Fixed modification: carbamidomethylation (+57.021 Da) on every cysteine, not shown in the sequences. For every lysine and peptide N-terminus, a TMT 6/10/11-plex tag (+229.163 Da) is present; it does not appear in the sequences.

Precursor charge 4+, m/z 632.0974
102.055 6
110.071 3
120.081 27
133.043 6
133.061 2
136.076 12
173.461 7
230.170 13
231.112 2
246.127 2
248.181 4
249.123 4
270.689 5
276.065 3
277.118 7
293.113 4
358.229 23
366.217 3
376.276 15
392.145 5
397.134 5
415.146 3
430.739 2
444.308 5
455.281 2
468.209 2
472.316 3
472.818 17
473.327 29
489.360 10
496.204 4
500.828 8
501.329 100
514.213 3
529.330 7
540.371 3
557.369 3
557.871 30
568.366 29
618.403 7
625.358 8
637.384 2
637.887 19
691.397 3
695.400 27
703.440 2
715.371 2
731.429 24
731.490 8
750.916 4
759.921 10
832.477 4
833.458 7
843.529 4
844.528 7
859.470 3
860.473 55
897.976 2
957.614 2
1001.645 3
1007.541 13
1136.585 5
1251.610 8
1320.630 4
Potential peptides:
1) QPLYEFEDCLGGGKPK (confidence 99%)
Calculated monoisotopic mass: 2524.3604 Da; Precursor error: +0.0 ppm; Intensity explained: 81%; Bond coverage: 14 of 15; Precursor neutral mass: 2524.360 Da; Order not shown by the fragments: G13-K14
Ions assigned:
m/z 102.055: Imm-E
m/z 120.081: Imm-F
m/z 133.043: Imm-C(cam)
m/z 136.076: Imm-Y
m/z 230.170: whole tag
m/z 249.123: internal EF-CO
m/z 276.065: internal DC
m/z 277.118: internal EF
m/z 293.113: internal YE
m/z 358.229: b1
m/z 376.276: y1
m/z 392.145: internal FED
m/z 444.308: y4^2+
m/z 455.281: b2
m/z 472.818: y5^2+
m/z 473.327: y2
m/z 501.329: y6^2+
m/z 529.330: internal GGGK
m/z 540.371: a3
m/z 557.871: y7^2+
m/z 568.366: b3
m/z 637.887: y8^2+
m/z 695.400: y9^2+
m/z 731.429: b4
m/z 750.916: y10-H2O^2+
m/z 759.921: y10^2+
m/z 832.477: a5
m/z 833.458: y11^2+
m/z 860.473: b5
m/z 897.976: y12^2+
m/z 1001.645: y6
m/z 1007.541: b6
m/z 1136.585: b7
m/z 1251.610: b8

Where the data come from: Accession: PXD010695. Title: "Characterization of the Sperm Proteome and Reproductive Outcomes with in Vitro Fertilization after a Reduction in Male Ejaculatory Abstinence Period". The sample comes from Homo sapiens. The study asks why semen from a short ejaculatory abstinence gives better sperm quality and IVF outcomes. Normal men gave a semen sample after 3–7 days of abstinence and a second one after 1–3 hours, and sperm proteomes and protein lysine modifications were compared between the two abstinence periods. Enzyme used for proteolysis: trypsin. Run on Orbitrap Fusion, fragmented with HCD.